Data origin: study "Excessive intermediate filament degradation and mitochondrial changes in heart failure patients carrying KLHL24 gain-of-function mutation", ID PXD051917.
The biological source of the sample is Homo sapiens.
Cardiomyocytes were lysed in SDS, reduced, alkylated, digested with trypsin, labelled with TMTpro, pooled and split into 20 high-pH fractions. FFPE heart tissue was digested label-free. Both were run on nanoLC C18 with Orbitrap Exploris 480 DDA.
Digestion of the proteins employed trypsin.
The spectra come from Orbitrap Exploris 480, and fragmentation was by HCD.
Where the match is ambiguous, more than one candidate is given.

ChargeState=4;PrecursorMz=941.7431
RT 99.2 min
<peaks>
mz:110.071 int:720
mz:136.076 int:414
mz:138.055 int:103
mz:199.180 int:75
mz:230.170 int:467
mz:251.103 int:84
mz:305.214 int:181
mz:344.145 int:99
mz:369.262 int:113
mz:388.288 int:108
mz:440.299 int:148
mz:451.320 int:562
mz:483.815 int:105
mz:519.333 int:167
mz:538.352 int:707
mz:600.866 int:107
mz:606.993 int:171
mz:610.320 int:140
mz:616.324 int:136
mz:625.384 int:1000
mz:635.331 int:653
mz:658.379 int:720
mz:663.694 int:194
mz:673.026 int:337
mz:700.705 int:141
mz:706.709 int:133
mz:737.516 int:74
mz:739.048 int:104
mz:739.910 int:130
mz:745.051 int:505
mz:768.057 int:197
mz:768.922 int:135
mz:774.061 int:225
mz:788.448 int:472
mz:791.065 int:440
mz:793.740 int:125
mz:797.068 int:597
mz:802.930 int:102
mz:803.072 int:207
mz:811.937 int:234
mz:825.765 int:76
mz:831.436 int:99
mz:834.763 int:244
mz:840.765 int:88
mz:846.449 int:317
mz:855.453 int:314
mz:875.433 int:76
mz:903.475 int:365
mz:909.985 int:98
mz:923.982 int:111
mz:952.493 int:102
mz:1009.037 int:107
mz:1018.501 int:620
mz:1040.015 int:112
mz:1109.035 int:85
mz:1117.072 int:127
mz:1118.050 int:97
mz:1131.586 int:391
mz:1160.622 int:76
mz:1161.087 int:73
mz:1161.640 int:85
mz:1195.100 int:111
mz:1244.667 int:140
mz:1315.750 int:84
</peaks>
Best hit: [TMTpro]-K[TMTpro]AASAYDYGSSHGLTDSSLLLDDYSSK[TMTpro] - 99%
Modified residues: a TMTpro tag on the N-terminus, a TMTpro tag on K1 and a TMTpro tag on K27
Molecular formula: C147[13C]21H262N34[15N]6O56
Theoretical neutral mass: 3762.9410 Da
Error: +0.6 ppm
Share of listed intensity explained: 73%
Backbone bonds with an ion: 24 of 26
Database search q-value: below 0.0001
Order taken from the database: G9-S10
Assignments:
625.384: y3+
110.071: imm H
658.379: b7++
538.352: y2+
635.331: b13+++
1018.501: y6+
451.320: y1+
745.051: b16+++
788.448: y4+
136.076: imm Y
1131.586: y7+
903.475: y5+
673.026: b14+++
846.449: b11-H2O++
855.453: b11++
811.937: b10++
774.061: b17+++
803.072: b18+++
305.214: whole tag
519.333: b5++
440.299: b3++
1244.667: y8+
616.324: b12+++
706.709: b15+++
739.910: b8++
1117.072: b16++
369.262: b1++
923.982: b12++
1195.100: b18-H2O++
600.866: b6++
1009.037: b14++
483.815: b4++
952.493: b13++
802.930: b10-H2O++
344.145: internal LDD
840.765: b19+++
251.103: internal YS
1315.750: b7+
737.516: b1+